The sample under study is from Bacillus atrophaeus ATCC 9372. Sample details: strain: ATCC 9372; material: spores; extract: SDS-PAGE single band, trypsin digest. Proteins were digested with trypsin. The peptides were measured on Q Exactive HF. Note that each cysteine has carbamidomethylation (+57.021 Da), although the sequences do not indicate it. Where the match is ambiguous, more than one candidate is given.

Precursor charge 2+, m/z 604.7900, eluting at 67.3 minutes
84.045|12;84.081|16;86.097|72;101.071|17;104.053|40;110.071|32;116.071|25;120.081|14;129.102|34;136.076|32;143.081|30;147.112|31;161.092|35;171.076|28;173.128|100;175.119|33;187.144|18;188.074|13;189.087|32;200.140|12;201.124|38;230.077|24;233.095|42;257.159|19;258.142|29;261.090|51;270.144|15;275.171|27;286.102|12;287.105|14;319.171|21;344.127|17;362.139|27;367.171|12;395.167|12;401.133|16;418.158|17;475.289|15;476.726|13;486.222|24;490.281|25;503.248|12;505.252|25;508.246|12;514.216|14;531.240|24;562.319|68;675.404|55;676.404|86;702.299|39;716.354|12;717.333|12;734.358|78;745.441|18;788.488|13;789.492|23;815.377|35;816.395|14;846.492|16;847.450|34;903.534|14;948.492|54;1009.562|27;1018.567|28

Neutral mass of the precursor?
The expression (m/z − 1.00728) × 2 evaluates to 1207.565 Da.

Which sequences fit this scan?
{"METLQTWSGR": "99%"}

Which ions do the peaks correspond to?
imm(E-H2O)	84.045
imm(L/I)	86.097
imm(Q)	101.071
imm(M)	104.053
y1	175.119
a2	233.095
b2	261.090
y3	319.171
b3-H2O	344.127
b3	362.139
y4	505.252
y6-H2O	716.354
y6-NH3	717.333
y6	734.358
y7	847.450
y8	948.492

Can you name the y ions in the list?
y1, y3, y4, y6, y7 and y8.

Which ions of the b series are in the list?
b2 and b3.